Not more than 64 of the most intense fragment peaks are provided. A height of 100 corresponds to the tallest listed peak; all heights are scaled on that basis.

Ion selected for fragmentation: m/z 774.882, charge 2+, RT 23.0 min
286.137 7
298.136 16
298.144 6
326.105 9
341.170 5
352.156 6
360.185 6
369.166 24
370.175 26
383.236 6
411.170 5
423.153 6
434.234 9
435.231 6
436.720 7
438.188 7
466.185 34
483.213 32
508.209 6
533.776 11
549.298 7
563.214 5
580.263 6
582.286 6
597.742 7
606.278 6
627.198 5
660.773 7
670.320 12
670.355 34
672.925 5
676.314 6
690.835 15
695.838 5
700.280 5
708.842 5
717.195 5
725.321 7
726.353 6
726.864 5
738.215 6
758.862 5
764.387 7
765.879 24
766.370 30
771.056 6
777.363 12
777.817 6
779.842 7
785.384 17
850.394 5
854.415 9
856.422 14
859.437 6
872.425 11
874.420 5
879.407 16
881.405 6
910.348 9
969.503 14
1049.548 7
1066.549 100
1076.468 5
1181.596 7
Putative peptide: PAEANPLADHVSATR (confident)
Calculated mass: 1547.7692 Da
Cleavage: one end was not made by the enzyme
Residues the ladder does not order: H10-V11, S12-R15
Peaks accounted for: 298.136 (b3); 352.156 (int(DHV)); 369.166 (b4); 434.234 (y4); 466.185 (b5-NH3); 483.213 (b5); 533.776 (y10++); 580.263 (b6); 582.286 (y11-NH3++); 670.355 (y6); 676.314 (b7-NH3); 690.835 (y13++); 726.353 (y14++); 764.387 (b8); 765.879 (p-H2O++); 766.370 (p-NH3++); 785.384 (y7); 856.422 (y8); 879.407 (b9); 969.503 (y9); 1066.549 (y10)

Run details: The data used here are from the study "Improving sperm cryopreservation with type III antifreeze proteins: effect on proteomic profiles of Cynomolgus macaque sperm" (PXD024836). The sample: organism: Macaca fascicularis; material: sperm. Digestion of the proteins employed trypsin. Measurements were performed with timsTOF Pro as the instrument.